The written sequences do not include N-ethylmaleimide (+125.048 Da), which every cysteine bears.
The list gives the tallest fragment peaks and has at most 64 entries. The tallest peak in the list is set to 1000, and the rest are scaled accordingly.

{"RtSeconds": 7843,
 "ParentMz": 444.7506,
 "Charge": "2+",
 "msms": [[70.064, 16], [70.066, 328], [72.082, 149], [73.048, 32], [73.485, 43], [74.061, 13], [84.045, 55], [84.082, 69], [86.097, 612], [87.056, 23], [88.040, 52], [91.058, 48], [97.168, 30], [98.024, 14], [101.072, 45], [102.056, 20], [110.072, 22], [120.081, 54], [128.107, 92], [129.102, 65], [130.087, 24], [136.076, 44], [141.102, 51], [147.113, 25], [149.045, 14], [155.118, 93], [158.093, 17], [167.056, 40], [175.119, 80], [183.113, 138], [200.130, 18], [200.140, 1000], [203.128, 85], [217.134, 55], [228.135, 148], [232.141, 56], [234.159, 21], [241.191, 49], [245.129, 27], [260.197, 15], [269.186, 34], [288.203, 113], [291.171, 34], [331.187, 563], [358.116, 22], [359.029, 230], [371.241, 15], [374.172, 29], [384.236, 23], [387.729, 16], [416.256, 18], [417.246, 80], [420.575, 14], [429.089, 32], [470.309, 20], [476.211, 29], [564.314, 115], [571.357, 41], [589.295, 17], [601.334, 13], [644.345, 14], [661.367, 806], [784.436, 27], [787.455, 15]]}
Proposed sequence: NLPFEIR (confidence 0.99)
Calculated mass: 887.4865 Da; Mass error: +0.2 ppm; Intensity explained: 68%; Backbone bonds with an ion: 6 of 6; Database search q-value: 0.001; Observed mass: 887.487 Da; Stretches of unproven order: none
Identified fragments:
200.14,a(2)
661.37,y(5)
86.10,immonium L/I
331.19,y(5)^2
70.07,immonium P
228.14,b(2)
564.31,y(4)
288.20,y(2)
417.25,y(3)
175.12,y(1)
84.05,immonium E-18
217.13,internal-PF-28
120.08,immonium F
374.17,internal-PFE
245.13,internal-PF
87.06,a(1)
102.06,immonium E
158.09,y(1)-17
387.73,y(6)^2
644.35,y(5)-17

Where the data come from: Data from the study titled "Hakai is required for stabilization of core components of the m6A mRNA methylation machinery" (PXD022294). This sample is of Drosophila melanogaster origin. Sample details: strain: S2R+; material: cells; genotype: control knockdown (lacZ dsRNA). Peptides were produced with trypsin as the protease. These are HCD spectra acquired on Q Exactive Plus.